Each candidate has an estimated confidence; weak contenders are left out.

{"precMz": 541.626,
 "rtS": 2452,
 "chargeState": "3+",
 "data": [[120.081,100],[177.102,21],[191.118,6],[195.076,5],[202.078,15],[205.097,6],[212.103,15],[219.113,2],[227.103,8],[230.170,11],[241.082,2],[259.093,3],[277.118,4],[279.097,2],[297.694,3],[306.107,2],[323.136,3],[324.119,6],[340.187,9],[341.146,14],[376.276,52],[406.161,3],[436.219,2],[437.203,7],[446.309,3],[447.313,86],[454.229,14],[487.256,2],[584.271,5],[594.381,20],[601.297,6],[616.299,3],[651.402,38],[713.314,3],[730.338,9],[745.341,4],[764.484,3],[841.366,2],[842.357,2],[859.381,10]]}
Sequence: NPEIFEELGFAK(+229.16)
Reliability: 0.99
Chemical formula: C73[13C]4H116N15[15N]O22
Monoisotopic mass: 1621.8555 Da
Measured neutral mass: 1621.856 Da
Peak identities: {"immonium F": 120.081, "int GF-CO": 177.102, "int FA-CO": 191.118, "b2-NH3": 195.076, "int GF": 205.097, "b2": 212.103, "int FA": 219.113, "int PE": 227.103, "whole tag": 230.170, "int EE-H2O": 241.082, "int EE": 259.093, "int FE": 277.118, "y3(2+)": 297.694, "b3-H2O": 323.136, "b3-NH3": 324.119, "int PEI": 340.187, "b3": 341.146, "y1": 376.276, "int FEE": 406.161, "b4-H2O": 436.219, "b4-NH3": 437.203, "y2": 447.313, "b4": 454.229, "int PEIF": 487.256, "b5-NH3": 584.271, "y3": 594.381, "b5": 601.297, "int PEIFE": 616.299, "y4": 651.402, "b6-NH3": 713.314, "b6": 730.338, "int PEIFEE": 745.341, "y5": 764.484, "b7-H2O": 841.366, "b7-NH3": 842.357, "b7": 859.381}

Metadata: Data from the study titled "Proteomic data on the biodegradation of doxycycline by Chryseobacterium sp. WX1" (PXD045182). This sample is of Chryseobacterium sp. P567 origin. Protease used: trypsin. Recorded with HCD fragmentation (instrument: Orbitrap Exploris 480).